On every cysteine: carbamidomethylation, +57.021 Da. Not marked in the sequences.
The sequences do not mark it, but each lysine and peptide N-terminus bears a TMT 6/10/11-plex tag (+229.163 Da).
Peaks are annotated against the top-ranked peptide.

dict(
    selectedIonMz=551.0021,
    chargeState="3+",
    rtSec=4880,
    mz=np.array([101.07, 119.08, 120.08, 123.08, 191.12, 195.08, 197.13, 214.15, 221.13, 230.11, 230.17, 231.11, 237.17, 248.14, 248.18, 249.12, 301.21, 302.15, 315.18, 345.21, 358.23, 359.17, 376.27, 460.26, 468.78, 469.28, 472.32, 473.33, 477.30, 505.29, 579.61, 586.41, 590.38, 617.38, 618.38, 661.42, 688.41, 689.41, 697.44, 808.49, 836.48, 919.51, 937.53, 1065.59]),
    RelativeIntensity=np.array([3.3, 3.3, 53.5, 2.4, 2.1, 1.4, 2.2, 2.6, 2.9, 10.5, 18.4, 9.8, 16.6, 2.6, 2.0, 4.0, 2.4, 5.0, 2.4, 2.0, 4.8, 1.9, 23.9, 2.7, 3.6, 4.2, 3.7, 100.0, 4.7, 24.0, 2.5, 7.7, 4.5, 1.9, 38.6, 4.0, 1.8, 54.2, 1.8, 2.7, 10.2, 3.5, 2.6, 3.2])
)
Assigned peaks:
376.27	y1
473.33	y2
237.17	y2 2+
586.41	y3
301.21	b1
358.23	b2
505.29	b3
618.38	b4
689.41	b5
836.48	b6
937.53	b7
1065.59	b8
697.44	y4-NH3
919.51	b7-H2O
477.30	a3
590.38	a4
661.42	a5
808.49	a6
221.13	int(FT-CO)
230.11	int(TQ)
231.11	int(FT-H2O)
249.12	int(FT)
101.07	immonium Q
120.08	immonium F
230.17	cleaved tag
Leading candidate: AGFLAFTQLPK (prob. 99%)
Error: -4.0 ppm | Share of listed intensity explained: 89% | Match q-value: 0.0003 | Protein: DnaJ heat shock protein family (Hsp40) member C13 (Dnajc13, D4AFX7) | Precursor neutral mass: 1649.984 Da

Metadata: The sample derives from Mus musculus. Sample details: material: CD4+ T cell blasts; extract: streptavidin affinity purification; mixed: p110δ-AviTag vs control pull-down, unstimulated vs TCR-stimulated. Digested with trypsin. Mass spectrometer: Q Exactive Plus. Fragmentation method: HCD.